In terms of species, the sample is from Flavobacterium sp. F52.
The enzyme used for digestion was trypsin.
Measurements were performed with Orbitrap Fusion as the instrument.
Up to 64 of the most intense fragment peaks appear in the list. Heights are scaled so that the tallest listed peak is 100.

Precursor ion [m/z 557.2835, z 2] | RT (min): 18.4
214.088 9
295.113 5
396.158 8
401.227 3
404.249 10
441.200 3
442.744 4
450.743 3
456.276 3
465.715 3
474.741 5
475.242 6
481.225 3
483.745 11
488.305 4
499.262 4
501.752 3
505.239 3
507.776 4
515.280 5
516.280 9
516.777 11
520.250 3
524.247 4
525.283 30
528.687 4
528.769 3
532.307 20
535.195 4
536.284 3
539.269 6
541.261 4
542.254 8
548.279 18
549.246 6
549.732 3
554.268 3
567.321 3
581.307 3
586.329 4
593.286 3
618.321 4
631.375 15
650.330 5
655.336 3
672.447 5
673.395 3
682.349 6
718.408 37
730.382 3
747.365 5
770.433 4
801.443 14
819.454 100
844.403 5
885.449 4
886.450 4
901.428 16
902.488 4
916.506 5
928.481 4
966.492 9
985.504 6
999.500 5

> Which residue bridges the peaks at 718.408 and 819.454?
The two peaks differ by 101.046; this matches threonine (T), residue mass 101.048.

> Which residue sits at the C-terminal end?
Lysine, written K.

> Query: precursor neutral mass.
1112.552 Da, found by subtracting 1.00728 from the m/z and multiplying the difference by 2.

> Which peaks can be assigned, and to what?
295.113,b2
396.158,b3
401.227,y8-18(2+)
404.249,y4
474.741,y9-18(2+)
483.745,y9(2+)
515.280,y5-17
525.283,precursor-64(2+)
532.307,y5
548.279,precursor-18(2+)
631.375,y6
718.408,y7
801.443,y8-18
819.454,y8
902.488,y9-64
966.492,y9

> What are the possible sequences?
* FM(+15.99)TSVQGSIK: high, 99%

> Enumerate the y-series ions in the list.
y4, y5, y6, y7, y8 and y9.